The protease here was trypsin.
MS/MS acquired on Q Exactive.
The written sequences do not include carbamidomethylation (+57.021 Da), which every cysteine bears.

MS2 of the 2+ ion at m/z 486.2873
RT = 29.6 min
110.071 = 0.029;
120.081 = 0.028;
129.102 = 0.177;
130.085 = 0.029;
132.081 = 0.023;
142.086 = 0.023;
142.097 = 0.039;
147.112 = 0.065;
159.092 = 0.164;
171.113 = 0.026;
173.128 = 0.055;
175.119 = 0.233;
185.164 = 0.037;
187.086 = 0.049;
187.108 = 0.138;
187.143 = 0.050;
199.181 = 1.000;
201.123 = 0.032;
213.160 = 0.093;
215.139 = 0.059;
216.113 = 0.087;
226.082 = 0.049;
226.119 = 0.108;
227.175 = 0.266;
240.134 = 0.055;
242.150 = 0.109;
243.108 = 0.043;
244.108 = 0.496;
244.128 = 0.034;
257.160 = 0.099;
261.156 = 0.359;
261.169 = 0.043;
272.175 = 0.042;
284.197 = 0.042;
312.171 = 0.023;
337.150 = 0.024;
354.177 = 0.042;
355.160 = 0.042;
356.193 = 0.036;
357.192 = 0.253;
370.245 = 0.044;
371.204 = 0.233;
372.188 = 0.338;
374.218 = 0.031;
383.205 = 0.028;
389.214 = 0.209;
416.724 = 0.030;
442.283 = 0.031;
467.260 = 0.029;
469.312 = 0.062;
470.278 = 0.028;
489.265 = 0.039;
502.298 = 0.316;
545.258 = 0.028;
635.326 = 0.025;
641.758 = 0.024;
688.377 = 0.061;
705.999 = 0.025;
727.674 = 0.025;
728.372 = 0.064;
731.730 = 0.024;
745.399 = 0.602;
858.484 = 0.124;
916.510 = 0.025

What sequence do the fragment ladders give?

The 2+ precursor at m/z 486.2873 corresponds to a neutral mass of 970.560 Da.

Reading from the C-terminal end, the y series starts at water plus a proton (19.018):
y1 147.112: +128.094 = K
y2 261.156: +114.044 = N
y3 389.214: +128.058 = Q
y4 502.298: +113.084 = L/I
y5 688.377: +186.079 = W
y6 745.399: +57.022 = G
y7 858.484: +113.085 = L/I
From the last y ion to the whole peptide (MH+): 113.08 = L/I

Reading from the N-terminal end, the b series starts at a proton (1.007):
b2 227.175: +226.168 = possibly L/I + L/I
b3 284.197: +57.022 = G
b4 470.278: +186.081 = W

The peptide in the match is LLGWIQNK, at 970.560 Da by calculation. These steps cannot tell L from I.

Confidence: 0.99
Ion assignments: 129.102 y1-H2O | 130.085 y1-NH3 | 147.112 y1 | 159.092 imm(W) | 171.113 internal LG | 199.181 a2 | 216.113 internal GW-CO | 227.175 b2 | 242.150 internal IQ | 243.108 internal QN | 244.108 internal GW | 244.128 y2-NH3 | 261.156 y2 | 284.197 b3 | 356.193 internal IQN | 357.192 internal LGW | 371.204 y3-H2O | 372.188 y3-NH3 | 389.214 y3 | 442.283 a4 | 470.278 b4 | 502.298 y4 | 688.377 y5 | 728.372 y6-NH3 | 745.399 y6 | 858.484 y7